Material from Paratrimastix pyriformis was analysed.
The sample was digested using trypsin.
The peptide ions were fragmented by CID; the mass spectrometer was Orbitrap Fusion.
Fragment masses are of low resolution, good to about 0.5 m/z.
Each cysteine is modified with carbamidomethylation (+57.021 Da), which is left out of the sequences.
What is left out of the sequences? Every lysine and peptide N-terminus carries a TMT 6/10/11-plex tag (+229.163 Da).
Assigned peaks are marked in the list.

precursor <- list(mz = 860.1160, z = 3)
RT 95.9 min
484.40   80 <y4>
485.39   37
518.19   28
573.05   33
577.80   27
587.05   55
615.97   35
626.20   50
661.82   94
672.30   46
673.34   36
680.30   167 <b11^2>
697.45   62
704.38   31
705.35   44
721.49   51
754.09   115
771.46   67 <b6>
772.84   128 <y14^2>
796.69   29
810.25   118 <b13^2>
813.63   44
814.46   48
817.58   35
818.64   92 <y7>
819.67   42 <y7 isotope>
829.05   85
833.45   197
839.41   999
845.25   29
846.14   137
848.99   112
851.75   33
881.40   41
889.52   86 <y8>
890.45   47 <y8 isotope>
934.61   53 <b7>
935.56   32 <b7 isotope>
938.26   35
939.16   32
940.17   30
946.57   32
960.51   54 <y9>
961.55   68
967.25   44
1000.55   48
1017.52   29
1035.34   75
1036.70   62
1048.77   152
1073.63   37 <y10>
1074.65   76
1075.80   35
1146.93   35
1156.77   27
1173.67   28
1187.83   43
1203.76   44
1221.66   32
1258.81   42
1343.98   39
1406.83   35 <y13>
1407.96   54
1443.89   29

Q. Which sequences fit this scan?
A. GTGVQVYTHGEM(ox)LAANGYPVLR (0.99)